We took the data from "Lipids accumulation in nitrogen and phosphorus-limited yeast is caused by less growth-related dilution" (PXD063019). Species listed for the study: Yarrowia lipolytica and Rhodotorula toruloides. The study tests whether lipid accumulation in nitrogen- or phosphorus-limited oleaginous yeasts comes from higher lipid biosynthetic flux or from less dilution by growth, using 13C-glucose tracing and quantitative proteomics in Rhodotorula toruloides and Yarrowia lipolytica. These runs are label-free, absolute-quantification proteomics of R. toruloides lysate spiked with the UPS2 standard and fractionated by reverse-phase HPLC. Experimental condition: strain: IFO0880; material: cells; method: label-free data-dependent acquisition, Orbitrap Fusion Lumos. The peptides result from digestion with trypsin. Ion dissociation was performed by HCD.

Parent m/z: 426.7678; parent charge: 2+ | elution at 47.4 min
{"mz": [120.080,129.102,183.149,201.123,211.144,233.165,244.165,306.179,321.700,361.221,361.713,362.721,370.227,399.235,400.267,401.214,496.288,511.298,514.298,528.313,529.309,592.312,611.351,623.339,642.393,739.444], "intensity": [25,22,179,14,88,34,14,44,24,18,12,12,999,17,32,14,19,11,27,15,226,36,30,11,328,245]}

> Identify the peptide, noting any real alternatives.
1. LPIERPK, 0.99

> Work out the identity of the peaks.
y1-H2O (129.102); a2 (183.149); b2 (211.144); y2 (244.165); y5++ (321.700); y6-H2O++ (361.221); y6-NH3++ (361.713); y6++ (370.227); int(IER) (399.235); y3 (400.267); int(PIER) (496.288); y4-H2O (511.298); y4 (529.309); y5 (642.393); y6 (739.444)

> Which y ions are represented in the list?
y2, y3, y4, y5 and y6.

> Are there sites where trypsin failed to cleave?
No missed sites.

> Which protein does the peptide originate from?
Citrate synthase (B0I71DRAFT_126343, A0A1H6PXJ6, Yarrowia lipolytica), residues 441 to 447; the same sequence is also encoded elsewhere (other genes: 5).